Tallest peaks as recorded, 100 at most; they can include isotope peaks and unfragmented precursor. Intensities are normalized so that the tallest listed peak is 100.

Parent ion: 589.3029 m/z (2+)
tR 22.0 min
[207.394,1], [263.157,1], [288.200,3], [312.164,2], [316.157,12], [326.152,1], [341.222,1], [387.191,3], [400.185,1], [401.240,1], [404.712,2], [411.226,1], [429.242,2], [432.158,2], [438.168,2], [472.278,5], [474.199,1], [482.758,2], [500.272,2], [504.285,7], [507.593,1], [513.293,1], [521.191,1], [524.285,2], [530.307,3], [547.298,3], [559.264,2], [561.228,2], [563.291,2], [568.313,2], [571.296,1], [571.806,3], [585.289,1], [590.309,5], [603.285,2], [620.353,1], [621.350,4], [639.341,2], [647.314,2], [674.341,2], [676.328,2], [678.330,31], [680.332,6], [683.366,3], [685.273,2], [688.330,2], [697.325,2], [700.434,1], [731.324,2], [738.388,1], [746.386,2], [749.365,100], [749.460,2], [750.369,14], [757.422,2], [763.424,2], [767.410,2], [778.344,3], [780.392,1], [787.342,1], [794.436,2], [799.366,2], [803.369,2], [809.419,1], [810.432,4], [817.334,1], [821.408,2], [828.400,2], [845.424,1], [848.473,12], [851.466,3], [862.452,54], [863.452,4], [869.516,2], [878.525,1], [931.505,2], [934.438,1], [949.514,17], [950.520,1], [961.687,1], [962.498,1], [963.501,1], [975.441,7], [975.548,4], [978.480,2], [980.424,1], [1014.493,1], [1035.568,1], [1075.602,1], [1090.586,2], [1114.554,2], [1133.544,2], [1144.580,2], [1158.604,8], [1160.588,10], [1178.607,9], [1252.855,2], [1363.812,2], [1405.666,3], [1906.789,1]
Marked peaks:
ion	m/z
y(2)	288.200
y(4)	504.285
y(5)	678.330
y(6)	749.365
y(7)	862.452
y(8)	975.548
y(9)	1090.586
b(3)	316.157
b(4)	429.242
b(5)	500.272
y(7)-17	845.424
b(4)-18	411.226
a(4)	401.240
a(5)	472.278
y(6) isotope	750.369
y(7) isotope	863.452
Leading candidate: SDILAC[Propionamide]SEIR
How sure: medium
Observed mass: 1176.591 Da

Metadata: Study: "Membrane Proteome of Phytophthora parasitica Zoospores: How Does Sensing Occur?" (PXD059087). Origin (species): Phytophthora nicotianae. Sample details: material: zoospore flagella membrane fraction; time: zoospore stage; medium: V8 liquid medium, then 2% water agar for 7 days, zoospores released in water; extract: membrane-enriched (Mem-PER), SDS-PAGE gel band in-gel tryptic digest. Digestion was done with trypsin. The instrument was timsTOF Pro.